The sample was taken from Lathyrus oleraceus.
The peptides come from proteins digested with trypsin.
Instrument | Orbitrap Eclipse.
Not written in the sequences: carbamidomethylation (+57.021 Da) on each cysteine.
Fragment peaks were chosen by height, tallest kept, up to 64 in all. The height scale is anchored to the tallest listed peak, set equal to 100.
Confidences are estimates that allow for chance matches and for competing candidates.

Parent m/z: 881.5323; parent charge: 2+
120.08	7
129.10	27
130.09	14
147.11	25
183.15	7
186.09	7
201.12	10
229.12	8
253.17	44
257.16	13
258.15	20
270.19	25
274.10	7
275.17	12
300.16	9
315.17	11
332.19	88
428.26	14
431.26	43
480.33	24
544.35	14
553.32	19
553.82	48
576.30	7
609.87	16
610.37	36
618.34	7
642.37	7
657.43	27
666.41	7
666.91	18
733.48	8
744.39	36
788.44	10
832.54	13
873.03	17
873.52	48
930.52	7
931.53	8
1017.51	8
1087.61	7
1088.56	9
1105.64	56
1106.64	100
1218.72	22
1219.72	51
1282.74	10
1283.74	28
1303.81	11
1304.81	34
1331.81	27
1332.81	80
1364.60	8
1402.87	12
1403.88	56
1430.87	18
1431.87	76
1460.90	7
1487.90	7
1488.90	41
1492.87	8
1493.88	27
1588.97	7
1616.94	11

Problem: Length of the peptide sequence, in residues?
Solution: The peptide has 17 residues.

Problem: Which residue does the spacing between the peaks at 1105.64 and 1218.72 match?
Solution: The residue matching the gap of 113.08 is leucine or isoleucine (L/I), residue mass 113.08.

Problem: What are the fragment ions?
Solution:
| m/z | ion |
|---|---|
| 129.10 | y1-H2O |
| 130.09 | y1-NH3 |
| 147.11 | y1 |
| 253.17 | b2-NH3 |
| 257.16 | y2-H2O |
| 258.15 | y2-NH3 |
| 270.19 | b2 |
| 274.10 | internal SAD |
| 275.17 | y2 |
| 300.16 | internal ADL |
| 315.17 | y3-NH3 |
| 332.19 | y3 |
| 431.26 | y4 |
| 480.33 | b4 |
| 544.35 | y5 |
| 553.32 | b11^2 |
| 609.87 | b12^2 |
| 657.43 | y6 |
| 666.41 | b13^2 |
| 733.48 | b7 |
| 832.54 | b8 |
| 873.03 | p-NH3^2 |
| 930.52 | y9 |
| 931.53 | y9 iso1 |
| 1087.61 | b11-H2O |
| 1105.64 | b11 |
| 1218.72 | b12 |
| 1282.74 | y13 |
| 1303.81 | a13 |
| 1331.81 | b13 |
| 1402.87 | a14 |
| 1430.87 | b14 |
| 1487.90 | b15 |
| 1492.87 | y15 |

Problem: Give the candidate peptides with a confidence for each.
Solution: LRPIPVGVSADLLVGQK (firm, 99%)